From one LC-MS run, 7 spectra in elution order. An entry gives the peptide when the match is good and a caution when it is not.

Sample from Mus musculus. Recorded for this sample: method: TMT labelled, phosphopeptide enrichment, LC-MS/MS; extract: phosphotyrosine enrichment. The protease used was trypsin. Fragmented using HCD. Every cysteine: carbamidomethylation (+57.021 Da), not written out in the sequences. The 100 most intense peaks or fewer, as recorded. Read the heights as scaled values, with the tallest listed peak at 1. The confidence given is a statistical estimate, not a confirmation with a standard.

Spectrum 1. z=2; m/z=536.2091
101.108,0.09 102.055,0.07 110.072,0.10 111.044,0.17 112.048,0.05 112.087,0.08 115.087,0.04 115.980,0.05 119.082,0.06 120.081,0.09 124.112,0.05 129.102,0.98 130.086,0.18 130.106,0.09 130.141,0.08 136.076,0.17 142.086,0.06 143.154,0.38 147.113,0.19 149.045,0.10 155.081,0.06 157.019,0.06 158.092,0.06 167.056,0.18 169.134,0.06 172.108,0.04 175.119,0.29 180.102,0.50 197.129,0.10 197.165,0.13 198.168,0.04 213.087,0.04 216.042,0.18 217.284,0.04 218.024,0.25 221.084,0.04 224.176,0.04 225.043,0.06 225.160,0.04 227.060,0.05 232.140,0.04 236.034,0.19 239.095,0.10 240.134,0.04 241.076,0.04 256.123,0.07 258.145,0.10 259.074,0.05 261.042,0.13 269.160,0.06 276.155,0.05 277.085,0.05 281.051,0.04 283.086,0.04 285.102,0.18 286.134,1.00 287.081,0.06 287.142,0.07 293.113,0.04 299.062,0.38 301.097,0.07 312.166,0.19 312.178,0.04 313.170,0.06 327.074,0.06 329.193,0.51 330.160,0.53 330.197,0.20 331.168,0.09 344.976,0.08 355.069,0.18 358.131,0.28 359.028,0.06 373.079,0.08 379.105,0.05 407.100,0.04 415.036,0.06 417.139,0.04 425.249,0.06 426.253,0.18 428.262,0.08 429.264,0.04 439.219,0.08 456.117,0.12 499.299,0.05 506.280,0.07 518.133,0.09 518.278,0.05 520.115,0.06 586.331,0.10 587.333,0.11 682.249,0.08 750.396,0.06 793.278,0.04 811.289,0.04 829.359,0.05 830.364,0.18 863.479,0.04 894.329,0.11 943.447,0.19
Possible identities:
1. IM[+15.9949]EY[+79.9663]YEK - 0.80
2. IM[+15.9949]EYY[+79.9663]EK - 0.10
Positional isomers that this scan does not fully resolve.
Peaks accounted for, assuming the first:
| m/z | ion |
|---|---|
| 129.102 | y1-H2O |
| 147.113 | y1 |
| 216.042 | immonium Y(ph) |
| 130.086 | y1-NH3 |
| 136.076 | immonium Y |
| 894.329 | y6-CH4SO |
| 258.145 | y2-H2O |
| 197.129 | b2-CH4SO |
| 101.108 | immonium K |
| 130.106 | y1-H2O isotope |
| 682.249 | y4 |
| 439.219 | y3 |
| 102.055 | immonium E |
| 276.155 | y2 |
| 793.278 | y5-H2O |
| 811.289 | y5 |

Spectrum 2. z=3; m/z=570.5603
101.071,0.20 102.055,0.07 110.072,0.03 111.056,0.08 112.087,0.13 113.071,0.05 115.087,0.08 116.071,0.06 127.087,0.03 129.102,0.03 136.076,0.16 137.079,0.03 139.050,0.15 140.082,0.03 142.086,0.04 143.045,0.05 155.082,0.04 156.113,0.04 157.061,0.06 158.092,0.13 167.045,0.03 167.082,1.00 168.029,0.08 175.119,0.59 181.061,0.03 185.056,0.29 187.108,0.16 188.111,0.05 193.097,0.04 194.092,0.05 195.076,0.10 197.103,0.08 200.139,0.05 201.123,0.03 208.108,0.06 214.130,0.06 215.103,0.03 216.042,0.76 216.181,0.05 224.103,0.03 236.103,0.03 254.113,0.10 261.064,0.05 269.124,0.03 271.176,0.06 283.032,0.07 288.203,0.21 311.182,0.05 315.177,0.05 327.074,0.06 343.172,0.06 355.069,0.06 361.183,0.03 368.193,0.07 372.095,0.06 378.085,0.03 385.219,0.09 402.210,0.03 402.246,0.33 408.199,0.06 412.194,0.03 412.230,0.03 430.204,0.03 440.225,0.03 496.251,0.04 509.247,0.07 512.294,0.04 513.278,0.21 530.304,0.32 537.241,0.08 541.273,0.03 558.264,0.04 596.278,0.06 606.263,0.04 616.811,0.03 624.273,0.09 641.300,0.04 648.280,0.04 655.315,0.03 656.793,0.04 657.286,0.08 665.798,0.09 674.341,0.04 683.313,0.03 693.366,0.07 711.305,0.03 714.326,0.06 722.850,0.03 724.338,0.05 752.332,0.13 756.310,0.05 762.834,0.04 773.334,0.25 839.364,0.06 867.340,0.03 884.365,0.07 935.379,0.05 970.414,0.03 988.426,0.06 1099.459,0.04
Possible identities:
1. DS[+79.9663]PGRESQY[+79.9663]QNLR - 0.99
Peaks accounted for:
| m/z | ion |
|---|---|
| 216.042 | immonium Y(ph) |
| 175.119 | y1 |
| 402.246 | y3 |
| 530.304 | y4 |
| 185.056 | b2-H3PO4 |
| 773.334 | y5 |
| 513.278 | y4-NH3 |
| 288.203 | y2 |
| 101.071 | immonium Q |
| 136.076 | immonium Y |
| 112.087 | immonium R-NH3 |
| 158.092 | y1-NH3 |
| 385.219 | y3-NH3 |
| 624.273 | b6-H3PO4 |
| 665.798 | y10++ |
| 657.286 | y10-NH3++ |
| 884.365 | y6-NH3 |
| 283.032 | b2 |
| 102.055 | immonium E |
| 714.326 | y11++ |
| 839.364 | b8-H3PO4 |
| 271.176 | y2-NH3 |
| 988.426 | y7 |
| 343.172 | internal-GRE |
| 756.310 | y5-NH3 |
| 311.182 | internal-PGR |
| 1099.459 | y8-H2O |
| 512.294 | y4-H2O |
| 656.793 | y10-H2O++ |
| 970.414 | y7-H2O |
| 440.225 | internal-PGRE |
| 655.315 | internal-PGRESQ |
| 430.204 | internal-GRES |
| 711.305 | b7-H3PO4 |
| 137.079 | immonium Y isotope |

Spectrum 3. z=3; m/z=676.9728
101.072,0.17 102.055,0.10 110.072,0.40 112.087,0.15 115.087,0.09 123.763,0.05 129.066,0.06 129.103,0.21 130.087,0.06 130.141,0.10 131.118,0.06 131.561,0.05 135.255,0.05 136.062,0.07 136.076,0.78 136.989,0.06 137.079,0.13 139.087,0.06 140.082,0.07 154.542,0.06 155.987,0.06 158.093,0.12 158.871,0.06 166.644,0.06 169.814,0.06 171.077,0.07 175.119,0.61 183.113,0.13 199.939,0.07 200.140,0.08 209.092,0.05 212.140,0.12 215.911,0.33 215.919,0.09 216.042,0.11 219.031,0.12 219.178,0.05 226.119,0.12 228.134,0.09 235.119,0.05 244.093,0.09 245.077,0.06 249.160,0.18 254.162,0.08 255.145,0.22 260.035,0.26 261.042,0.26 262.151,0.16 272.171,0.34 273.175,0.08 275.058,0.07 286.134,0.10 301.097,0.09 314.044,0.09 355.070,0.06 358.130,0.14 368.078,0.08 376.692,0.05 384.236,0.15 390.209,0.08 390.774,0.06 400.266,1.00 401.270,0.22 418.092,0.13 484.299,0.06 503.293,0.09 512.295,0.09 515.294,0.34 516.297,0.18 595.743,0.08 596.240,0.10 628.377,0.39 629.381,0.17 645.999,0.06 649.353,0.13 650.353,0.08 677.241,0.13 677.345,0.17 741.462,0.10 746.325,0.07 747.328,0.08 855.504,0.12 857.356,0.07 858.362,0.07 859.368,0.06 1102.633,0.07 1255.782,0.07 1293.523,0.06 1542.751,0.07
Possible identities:
1. INRQHS[+79.9663]Y[+79.9663]DNILDKPR - 0.99
Peaks accounted for:
| m/z | ion |
|---|---|
| 400.266 | y3 |
| 136.076 | immonium Y |
| 175.119 | y1 |
| 110.072 | immonium H |
| 628.377 | y5 |
| 515.294 | y4 |
| 272.171 | y2 |
| 401.270 | y3 isotope |
| 255.145 | y2-NH3 |
| 516.297 | y4 isotope |
| 629.381 | y5 isotope |
| 101.072 | immonium Q |
| 384.236 | b3 |
| 112.087 | immonium R-NH3 |
| 649.353 | b5 |
| 137.079 | immonium Y isotope |
| 855.504 | y7 |
| 158.093 | y1-NH3 |
| 216.042 | immonium Y(ph) |
| 741.462 | y6 |
| 596.240 | b9-H3PO4++ isotope |
| 512.295 | b4 |
| 228.134 | b2 |
| 650.353 | b5 isotope |
| 200.140 | a2 |
| 254.162 | y2-H2O |
| 595.743 | b9-H3PO4++ |
| 273.175 | y2 isotope |
| 484.299 | a4 |

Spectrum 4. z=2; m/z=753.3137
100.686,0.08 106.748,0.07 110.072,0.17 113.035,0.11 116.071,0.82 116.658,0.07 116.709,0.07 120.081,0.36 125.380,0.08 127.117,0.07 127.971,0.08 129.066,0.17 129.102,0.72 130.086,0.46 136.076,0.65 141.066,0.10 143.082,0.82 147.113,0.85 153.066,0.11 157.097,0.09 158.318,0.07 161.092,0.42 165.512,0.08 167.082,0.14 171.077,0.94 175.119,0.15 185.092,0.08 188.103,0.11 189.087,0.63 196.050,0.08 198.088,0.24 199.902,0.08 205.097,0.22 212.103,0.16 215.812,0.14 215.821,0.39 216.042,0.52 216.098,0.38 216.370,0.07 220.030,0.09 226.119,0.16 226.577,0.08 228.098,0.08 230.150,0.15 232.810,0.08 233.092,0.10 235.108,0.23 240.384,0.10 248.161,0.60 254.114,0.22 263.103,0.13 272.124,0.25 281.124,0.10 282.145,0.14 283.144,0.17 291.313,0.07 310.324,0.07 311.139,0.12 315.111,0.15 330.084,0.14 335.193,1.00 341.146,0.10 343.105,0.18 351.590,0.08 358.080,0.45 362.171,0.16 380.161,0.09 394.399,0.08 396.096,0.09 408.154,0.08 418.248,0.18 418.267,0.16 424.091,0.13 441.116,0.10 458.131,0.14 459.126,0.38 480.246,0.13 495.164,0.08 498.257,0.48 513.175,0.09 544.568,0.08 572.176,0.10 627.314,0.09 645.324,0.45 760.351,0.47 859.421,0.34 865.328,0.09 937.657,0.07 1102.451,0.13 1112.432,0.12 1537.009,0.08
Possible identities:
1. STTNY[+79.9663]VDFYSTK - 0.90
Peaks accounted for:
| m/z | ion |
|---|---|
| 335.193 | y3 |
| 171.077 | b2-H2O |
| 147.113 | y1 |
| 129.102 | y1-H2O |
| 136.076 | immonium Y |
| 189.087 | b2 |
| 248.161 | y2 |
| 216.042 | immonium Y(ph) |
| 498.257 | y4 |
| 760.351 | y6 |
| 130.086 | y1-NH3 |
| 358.080 | internal-NY[+79.9663] |
| 645.324 | y5 |
| 161.092 | a2 |
| 216.098 | internal-TN |
| 459.126 | internal-TNY[+79.9663] |
| 120.081 | immonium F |
| 859.421 | y7 |
| 272.124 | b3-H2O |
| 198.088 | internal-TN-H2O |
| 235.108 | internal-DF-CO |
| 343.105 | internal-Y[+79.9663]V |
| 283.144 | internal-FY-CO |
| 362.171 | internal-VDF |
| 315.111 | internal-Y[+79.9663]V-CO |
| 230.150 | y2-H2O |
| 330.084 | internal-NY[+79.9663]-CO |
| 458.131 | internal-Y[+79.9663]VD |
| 263.103 | internal-DF |
| 480.246 | y4-H2O |
| 1102.451 | y8 |
| 311.139 | internal-FY |
| 188.103 | internal-TN-CO |
| 572.176 | internal-NY[+79.9663]VD |
| 441.116 | internal-TNY[+79.9663]-H2O |
| 627.314 | y5-H2O |

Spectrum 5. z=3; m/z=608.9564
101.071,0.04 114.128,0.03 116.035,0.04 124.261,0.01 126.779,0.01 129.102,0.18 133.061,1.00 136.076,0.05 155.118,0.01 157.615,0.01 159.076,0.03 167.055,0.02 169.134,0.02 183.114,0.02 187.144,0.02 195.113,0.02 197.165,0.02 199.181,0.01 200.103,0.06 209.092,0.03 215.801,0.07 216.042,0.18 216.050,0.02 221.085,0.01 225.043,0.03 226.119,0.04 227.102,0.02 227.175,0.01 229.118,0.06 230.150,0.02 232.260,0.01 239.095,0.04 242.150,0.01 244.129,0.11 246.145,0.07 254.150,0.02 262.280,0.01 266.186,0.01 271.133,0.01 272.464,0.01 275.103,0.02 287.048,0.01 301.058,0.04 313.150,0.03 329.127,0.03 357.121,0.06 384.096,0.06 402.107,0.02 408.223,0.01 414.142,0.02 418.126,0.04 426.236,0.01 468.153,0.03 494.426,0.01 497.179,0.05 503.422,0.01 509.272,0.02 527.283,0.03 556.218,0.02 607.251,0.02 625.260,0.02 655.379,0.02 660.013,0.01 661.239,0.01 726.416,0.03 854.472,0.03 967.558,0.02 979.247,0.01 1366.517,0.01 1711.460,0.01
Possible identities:
1. KDS[+79.9663]LTKAQLY[+79.9663]GTLLN - 0.75
2. KDS[+79.9663]LTKAQLYGT[+79.9663]LLN - 0.20
Positional isomers that this scan does not fully resolve.
Peaks accounted for, assuming the first:
| m/z | ion |
|---|---|
| 133.061 | y1 |
| 216.042 | immonium Y(ph) |
| 244.129 | b2 |
| 246.145 | y2 |
| 357.121 | internal-LY[+79.9663] |
| 384.096 | internal-Y[+79.9663]GT-H2O |
| 200.103 | internal-AQ |
| 229.118 | y2-NH3 |
| 136.076 | immonium Y |
| 116.035 | y1-NH3 |
| 101.071 | immonium Q |
| 301.058 | internal-Y[+79.9663]G |
| 226.119 | b2-H2O |
| 854.472 | b8-H3PO4 |
| 329.127 | internal-LY[+79.9663]-CO |
| 527.283 | b5-H3PO4 |
| 313.150 | b3-H3PO4 |
| 726.416 | b7-H3PO4 |
| 159.076 | internal-GT |
| 402.107 | internal-Y[+79.9663]GT |
| 967.558 | b9-H3PO4 |
| 227.102 | b2-NH3 |
| 230.150 | internal-TK |
| 625.260 | b5 |
| 607.251 | b5-H2O |
| 414.142 | internal-LY[+79.9663]G |
| 556.218 | internal-AQLY[+79.9663] |
| 655.379 | b6-H3PO4 |
| 426.236 | b4-H3PO4 |
| 227.175 | internal-LL |
| 199.181 | internal-LL-CO |
| 242.150 | internal-QL |

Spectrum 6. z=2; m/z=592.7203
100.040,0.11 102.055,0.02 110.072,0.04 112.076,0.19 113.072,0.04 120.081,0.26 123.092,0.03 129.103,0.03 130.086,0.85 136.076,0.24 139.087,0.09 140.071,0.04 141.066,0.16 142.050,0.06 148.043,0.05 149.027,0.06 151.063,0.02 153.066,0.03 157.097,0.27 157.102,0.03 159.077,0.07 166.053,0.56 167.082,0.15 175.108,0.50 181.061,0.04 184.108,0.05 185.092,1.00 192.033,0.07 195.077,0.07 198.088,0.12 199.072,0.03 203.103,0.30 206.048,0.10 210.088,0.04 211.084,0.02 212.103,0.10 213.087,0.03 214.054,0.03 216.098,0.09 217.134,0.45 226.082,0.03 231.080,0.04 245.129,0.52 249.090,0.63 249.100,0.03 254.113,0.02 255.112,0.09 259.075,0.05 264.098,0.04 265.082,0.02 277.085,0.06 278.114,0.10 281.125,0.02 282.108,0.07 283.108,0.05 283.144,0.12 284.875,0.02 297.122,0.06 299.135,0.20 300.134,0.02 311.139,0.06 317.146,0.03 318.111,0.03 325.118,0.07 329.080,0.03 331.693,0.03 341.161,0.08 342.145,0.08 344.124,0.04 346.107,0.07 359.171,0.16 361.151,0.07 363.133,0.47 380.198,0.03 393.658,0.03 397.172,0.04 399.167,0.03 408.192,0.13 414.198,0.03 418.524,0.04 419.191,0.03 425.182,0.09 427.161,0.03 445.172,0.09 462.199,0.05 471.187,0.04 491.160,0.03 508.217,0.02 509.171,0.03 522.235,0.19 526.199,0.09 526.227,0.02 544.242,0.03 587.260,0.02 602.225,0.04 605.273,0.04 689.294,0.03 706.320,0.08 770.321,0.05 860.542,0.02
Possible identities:
1. TTNPFYNT[+79.9663]M[+15.9949] - 0.95
Peaks accounted for:
| m/z | ion |
|---|---|
| 185.092 | b2-H2O |
| 249.090 | y2-H3PO4 |
| 166.053 | y1 |
| 245.129 | internal-PF |
| 175.108 | a2 |
| 363.133 | y3-H3PO4 |
| 217.134 | internal-PF-CO |
| 203.103 | b2 |
| 120.081 | immonium F |
| 136.076 | immonium Y |
| 299.135 | b3-H2O |
| 522.235 | internal-NPFY |
| 359.171 | internal-NPF |
| 408.192 | internal-PFY |
| 283.144 | internal-FY-CO |
| 198.088 | internal-TN-H2O |
| 278.114 | internal-YN |
| 212.103 | internal-NP |
| 526.199 | y4-H3PO4 |
| 216.098 | internal-TN |
| 425.182 | internal-FYN |
| 706.320 | b6-H2O |
| 311.139 | internal-FY |
| 148.043 | y1-H2O |
| 184.108 | internal-NP-CO |
| 770.321 | y6-H3PO4 |
| 397.172 | b4-NH3 |
| 544.242 | b5-NH3 |
| 414.198 | b4 |
| 317.146 | b3 |
| 102.055 | y1-CH4SO |

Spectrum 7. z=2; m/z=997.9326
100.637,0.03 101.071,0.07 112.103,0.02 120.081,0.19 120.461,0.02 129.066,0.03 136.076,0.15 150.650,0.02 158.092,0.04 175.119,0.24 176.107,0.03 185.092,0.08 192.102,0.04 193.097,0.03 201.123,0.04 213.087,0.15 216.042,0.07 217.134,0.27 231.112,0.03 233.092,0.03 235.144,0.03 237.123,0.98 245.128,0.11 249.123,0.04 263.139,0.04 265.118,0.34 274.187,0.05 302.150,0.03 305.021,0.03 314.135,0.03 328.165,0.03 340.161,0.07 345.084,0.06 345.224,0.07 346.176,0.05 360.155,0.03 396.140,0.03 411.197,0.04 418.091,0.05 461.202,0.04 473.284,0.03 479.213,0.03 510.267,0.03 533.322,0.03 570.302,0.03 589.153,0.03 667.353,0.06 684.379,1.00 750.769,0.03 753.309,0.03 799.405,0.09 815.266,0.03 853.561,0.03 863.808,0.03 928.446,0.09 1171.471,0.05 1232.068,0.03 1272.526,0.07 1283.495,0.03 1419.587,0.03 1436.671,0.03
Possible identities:
1. TYVDPFTY[+79.9663]EDPNQAVR - 0.99
Peaks accounted for:
| m/z | ion |
|---|---|
| 684.379 | y6 |
| 237.123 | a2 |
| 265.118 | b2 |
| 217.134 | internal-PF-CO |
| 175.119 | y1 |
| 120.081 | immonium F |
| 213.087 | internal-DP |
| 136.076 | immonium Y |
| 245.128 | internal-PF |
| 799.405 | y7 |
| 928.446 | y8 |
| 185.092 | internal-DP-CO |
| 101.071 | immonium Q |
| 1272.526 | y10 |
| 340.161 | internal-PNQ |
| 216.042 | immonium Y(ph) |
| 345.224 | y3 |
| 345.084 | internal-TY[+79.9663] |
| 667.353 | y6-NH3 |
| 346.176 | b3-H2O |
| 274.187 | y2 |
| 1171.471 | y9 |
| 249.123 | internal-FT |
| 411.197 | internal-PNQA |
| 263.139 | internal-YV |
| 461.202 | b4-H2O |
| 158.092 | y1-NH3 |
| 360.155 | internal-DPF |
| 473.284 | y4 |
| 589.153 | internal-TY[+79.9663]ED |
| 570.302 | y5-NH3 |
| 479.213 | b4 |
| 1419.587 | y11 |
| 235.144 | internal-YV-CO |
| 510.267 | internal-PNQAV |
| 231.112 | internal-FT-H2O |